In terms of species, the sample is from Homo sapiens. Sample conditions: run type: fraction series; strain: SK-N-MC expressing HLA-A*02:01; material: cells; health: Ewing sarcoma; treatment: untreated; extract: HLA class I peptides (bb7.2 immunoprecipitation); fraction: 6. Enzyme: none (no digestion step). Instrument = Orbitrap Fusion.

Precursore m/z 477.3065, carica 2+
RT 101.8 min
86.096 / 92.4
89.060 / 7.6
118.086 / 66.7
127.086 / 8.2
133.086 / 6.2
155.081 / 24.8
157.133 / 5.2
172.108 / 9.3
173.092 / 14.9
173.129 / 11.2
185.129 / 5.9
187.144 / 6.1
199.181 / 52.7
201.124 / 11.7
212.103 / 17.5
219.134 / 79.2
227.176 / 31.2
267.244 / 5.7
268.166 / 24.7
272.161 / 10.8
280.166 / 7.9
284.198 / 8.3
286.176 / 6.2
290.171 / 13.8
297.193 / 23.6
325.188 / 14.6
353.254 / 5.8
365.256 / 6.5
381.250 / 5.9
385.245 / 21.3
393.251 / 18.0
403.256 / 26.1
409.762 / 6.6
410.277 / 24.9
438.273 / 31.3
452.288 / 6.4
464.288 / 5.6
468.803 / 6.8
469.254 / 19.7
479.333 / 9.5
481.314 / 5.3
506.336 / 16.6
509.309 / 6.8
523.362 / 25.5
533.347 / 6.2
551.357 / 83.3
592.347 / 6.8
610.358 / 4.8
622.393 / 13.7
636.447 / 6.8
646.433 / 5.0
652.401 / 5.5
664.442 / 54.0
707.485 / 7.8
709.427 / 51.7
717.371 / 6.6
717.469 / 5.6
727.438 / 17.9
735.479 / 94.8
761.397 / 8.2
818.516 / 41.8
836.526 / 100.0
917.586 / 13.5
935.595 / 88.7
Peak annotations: 118.086 -> y1, 219.134 -> y2, 290.171 -> y3, 403.256 -> y4, 727.438 -> y8, 227.176 -> b2, 284.198 -> b3, 381.250 -> b4, 438.273 -> b5, 551.357 -> b6, 664.442 -> b7, 735.479 -> b8, 836.526 -> b9, 201.124 -> y2-H2O, 272.161 -> y3-H2O, 385.245 -> y4-H2O, 652.401 -> y7-H2O, 709.427 -> y8-H2O, 533.347 -> b6-H2O, 646.433 -> b7-H2O, 717.469 -> b8-H2O, 818.516 -> b9-H2O, 199.181 -> a2, 353.254 -> a4, 410.277 -> a5, 523.362 -> a6, 636.447 -> a7, 707.485 -> a8, 127.086 -> int GP-CO, 155.081 -> int GP, 157.133 -> int LA-CO, 173.092 -> int AT, 185.129 -> int LA, 212.103 -> int GPG, 268.166 -> int LGP, 286.176 -> int LAT, 325.188 -> int LGPG, 452.288 -> int PGLLA, 86.096 -> Imm-L/I
Peptide matches: {"LLGPGLLATV": "very strong"}
PTMs: none; Theoretical neutral mass: 952.5957 Da; Precursor error: +2.9 ppm; Cleavages seen: 8 of 9; Taxon: Homo sapiens; Observed mass: 952.598 Da